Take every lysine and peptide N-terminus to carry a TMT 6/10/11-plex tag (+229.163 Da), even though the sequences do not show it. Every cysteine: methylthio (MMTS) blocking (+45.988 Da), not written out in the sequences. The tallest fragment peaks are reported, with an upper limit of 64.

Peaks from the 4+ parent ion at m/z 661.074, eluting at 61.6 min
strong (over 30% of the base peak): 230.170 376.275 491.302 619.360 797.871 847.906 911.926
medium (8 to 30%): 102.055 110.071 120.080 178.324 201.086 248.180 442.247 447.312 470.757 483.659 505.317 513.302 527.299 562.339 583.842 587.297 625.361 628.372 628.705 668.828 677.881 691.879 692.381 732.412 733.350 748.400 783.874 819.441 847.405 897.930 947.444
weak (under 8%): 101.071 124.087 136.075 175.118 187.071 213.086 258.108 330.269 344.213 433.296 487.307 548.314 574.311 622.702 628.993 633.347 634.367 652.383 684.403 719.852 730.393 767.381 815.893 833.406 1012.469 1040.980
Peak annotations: 376.28 is y1 +K, 491.30 is y2 +N(deam), 562.34 is y3 +A, 619.36 is y4 +G, 748.40 is y5 +E, 819.44 is y6 +A, 344.21 is b1 +N, 587.30 is b7^2, 668.83 is b8^2 +Y, 733.35 is b9^2 +E, 797.87 is b10^2 +E, 847.41 is b11^2 +V, 911.93 is b12^2 +E, 947.44 is b13^2 +A, 730.39 is y5-H2O, 187.07 is internal-EG, 201.09 is internal-EA, 258.11 is internal-AEG, 102.06 is imm E, 120.08 is imm F, 136.08 is imm Y, 230.17 is tag ion, 847.91 is b11^2 iso1
First choice: NFFTRYDYEEVEAEGAN(deam)K
Assignment confidence: confident
Cleavages seen: 12 of 17
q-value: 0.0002
Species: Mus musculus
Order not shown by the fragments: F2-D7

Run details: In terms of species, the sample is from Mus musculus. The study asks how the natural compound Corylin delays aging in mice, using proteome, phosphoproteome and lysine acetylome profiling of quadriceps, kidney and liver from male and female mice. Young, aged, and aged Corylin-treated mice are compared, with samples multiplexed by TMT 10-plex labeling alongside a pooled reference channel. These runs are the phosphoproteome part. Recorded for this sample: strain: C57BL/6J; material: quadriceps muscle; extract: TiO2 phosphopeptide enrichment (acetyl-lysine flow-through); sex: female; mixed groups: young, aged, aged + Corylin, pooled reference. The peptides come from proteins digested with trypsin. Acquisition instrument: Orbitrap Fusion Lumos.